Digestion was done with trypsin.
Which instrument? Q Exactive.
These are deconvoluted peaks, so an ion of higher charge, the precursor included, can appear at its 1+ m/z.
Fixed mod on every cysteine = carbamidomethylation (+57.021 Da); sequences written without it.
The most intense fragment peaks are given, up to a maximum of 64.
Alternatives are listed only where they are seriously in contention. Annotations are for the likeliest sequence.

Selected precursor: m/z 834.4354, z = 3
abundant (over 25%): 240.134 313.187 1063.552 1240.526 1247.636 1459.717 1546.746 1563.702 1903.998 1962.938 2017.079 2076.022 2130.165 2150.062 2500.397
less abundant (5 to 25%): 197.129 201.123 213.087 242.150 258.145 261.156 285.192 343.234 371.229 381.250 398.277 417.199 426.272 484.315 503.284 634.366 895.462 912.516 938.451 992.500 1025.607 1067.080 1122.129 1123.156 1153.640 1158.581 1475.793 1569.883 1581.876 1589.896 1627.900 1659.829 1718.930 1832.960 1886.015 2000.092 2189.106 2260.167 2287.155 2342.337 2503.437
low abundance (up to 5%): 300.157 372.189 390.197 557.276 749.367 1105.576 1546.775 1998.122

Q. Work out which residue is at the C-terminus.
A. The residue is lysine (K).

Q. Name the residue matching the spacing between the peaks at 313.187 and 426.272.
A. Between the peaks lies a gap of 113.085, matching leucine or isoleucine (L/I), for which the residue mass is 113.084.

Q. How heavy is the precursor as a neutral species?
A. The m/z less the proton mass (1.00728), all multiplied by 3, is 2500.284 Da.

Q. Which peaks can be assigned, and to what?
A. {"634.366": "y5", "895.462": "y8 +SSS", "1063.552": "y10 +PA", "1247.636": "y12 +PS", "1459.717": "y14 +PD", "1546.746": "y15 +S", "1659.829": "y16 +L", "938.451": "y18 2+ +SE", "1962.938": "y19 +S", "2076.022": "y20 +L", "2189.106": "y21 +I", "242.150": "b3 +GAL", "313.187": "b4 +A", "426.272": "b5 +I", "285.192": "a4", "398.277": "a5", "417.199": "internal LSSE"}

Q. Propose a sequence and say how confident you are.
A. GALAILSSELSPDPSPASSSPAYRK
Assignment confidence: confident, 99%

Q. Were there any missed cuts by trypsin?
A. 1, on the C-terminal side of R24.

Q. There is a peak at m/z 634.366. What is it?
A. The signal at m/z 634.366 is annotated y5: the last 5 residues (PAYRK), charge 1+.

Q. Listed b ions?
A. b3, b4 and b5.

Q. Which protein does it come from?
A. FAD-binding PCMH-type domain-containing protein (NEMVEDRAFT_v1g50036, A7RU77), residues 421 to 445.